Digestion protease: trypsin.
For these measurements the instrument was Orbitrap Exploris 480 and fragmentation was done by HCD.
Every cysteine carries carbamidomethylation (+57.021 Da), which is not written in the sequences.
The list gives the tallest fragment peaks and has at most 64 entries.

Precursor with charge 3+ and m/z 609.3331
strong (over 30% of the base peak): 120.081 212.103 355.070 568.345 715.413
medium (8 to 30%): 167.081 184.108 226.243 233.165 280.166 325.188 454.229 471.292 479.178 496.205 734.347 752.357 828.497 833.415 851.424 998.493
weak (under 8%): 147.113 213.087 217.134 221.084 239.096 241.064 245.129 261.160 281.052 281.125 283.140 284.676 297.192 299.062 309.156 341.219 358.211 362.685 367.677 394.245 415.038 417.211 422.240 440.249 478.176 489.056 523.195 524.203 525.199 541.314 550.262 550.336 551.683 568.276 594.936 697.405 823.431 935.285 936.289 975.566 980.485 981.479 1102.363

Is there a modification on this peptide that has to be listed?
Modifications to report: none.

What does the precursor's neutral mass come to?
M = (m/z − 1.00728) × 3 = 1824.977 Da.

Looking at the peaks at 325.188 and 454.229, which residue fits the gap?
Observed 129.041, residue mass 129.043, matched to glutamate (E).

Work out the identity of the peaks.
147.113 (y1 +K), 471.292 (y4 +PNI), 568.345 (y5 +P), 284.676 (y5^2), 715.413 (y6 +F), 358.211 (y6^2), 828.497 (y7 +I), 975.566 (y8 +F), 212.103 (b2 +PN), 325.188 (b3 +L), 454.229 (b4 +E), 568.276 (b6 +GG), 752.357 (b8 +PS), 851.424 (b9 +V), 998.493 (b10 +F), 550.262 (b6-H2O), 734.347 (b8-H2O), 833.415 (b9-H2O), 980.485 (b10-H2O), 184.108 (a2), 297.192 (a3), 823.431 (a9), 217.134 (internal-FP-CO), 233.165 (internal-FI-CO), 245.129 (internal-FP), 261.160 (internal-FI), 309.156 (internal-PPN), 422.240 (internal-PPNI), 120.081 (imm(F))

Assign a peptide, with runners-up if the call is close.
  PNLEGGPSVFIFPPNIK	99%

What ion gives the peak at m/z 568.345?
At m/z 568.345 the ion is y5, which denotes the last 5 residues (PPNIK), charge 1+.

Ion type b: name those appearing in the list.
b2, b3, b4, b6, b8, b9 and b10.